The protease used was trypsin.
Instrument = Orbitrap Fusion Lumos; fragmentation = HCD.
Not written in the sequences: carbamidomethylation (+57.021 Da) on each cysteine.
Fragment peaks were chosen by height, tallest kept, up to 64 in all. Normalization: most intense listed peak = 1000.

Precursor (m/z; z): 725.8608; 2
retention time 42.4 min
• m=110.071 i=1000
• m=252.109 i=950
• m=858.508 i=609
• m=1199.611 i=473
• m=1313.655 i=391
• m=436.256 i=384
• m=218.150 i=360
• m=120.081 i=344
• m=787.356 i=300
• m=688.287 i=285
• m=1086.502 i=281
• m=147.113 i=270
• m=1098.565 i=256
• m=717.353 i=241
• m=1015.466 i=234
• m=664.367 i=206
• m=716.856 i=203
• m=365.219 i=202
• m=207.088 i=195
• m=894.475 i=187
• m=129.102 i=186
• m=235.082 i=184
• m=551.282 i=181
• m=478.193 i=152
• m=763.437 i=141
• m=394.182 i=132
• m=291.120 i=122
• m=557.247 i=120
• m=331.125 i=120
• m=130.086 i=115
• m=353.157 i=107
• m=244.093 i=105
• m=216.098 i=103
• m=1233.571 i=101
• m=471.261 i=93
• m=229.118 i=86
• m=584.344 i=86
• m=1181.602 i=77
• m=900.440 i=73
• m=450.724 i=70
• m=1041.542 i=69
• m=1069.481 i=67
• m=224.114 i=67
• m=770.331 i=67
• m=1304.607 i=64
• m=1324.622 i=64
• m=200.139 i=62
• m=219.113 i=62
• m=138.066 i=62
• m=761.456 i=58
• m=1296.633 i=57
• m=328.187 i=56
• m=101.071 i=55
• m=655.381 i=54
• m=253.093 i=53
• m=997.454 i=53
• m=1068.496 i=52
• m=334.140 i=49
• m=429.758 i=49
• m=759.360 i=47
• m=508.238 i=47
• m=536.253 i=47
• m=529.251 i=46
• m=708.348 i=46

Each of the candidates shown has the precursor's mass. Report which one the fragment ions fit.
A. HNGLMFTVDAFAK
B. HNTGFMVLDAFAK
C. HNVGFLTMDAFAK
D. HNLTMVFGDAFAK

The answer is HNTGFMVLDAFAK, option B.

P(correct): 0.99
Marked peaks: 110.071 = imm. H, 120.081 = imm. F, 129.102 = y1-H2O, 130.086 = y1-NH3, 147.113 = y1, 200.139 = y2-H2O, 216.098 = internal-NT, 218.150 = y2, 219.113 = internal-AF, 224.114 = a2, 229.118 = internal-LD, 235.082 = b2-NH3, 252.109 = b2, 328.187 = internal-VLD, 334.140 = internal-DAF, 353.157 = b3, 365.219 = y3, 394.182 = b7++, 436.256 = y4, 450.724 = b8++, 508.238 = b9++, 529.251 = a5, 551.282 = y5, 557.247 = b5, 664.367 = y6, 688.287 = b6, 716.856 = p-H2O++, 717.353 = p-NH3++, 759.360 = a7, 763.437 = y7, 770.331 = b7-NH3, 787.356 = b7, 894.475 = y8, 900.440 = b8, 997.454 = b9-H2O, 1015.466 = b9, 1041.542 = y9, 1068.496 = b10-H2O, 1069.481 = b10-NH3, 1086.502 = b10, 1098.565 = y10, 1181.602 = y11-H2O, 1199.611 = y11, 1233.571 = b11, 1296.633 = y12-NH3, 1304.607 = b12, 1313.655 = y12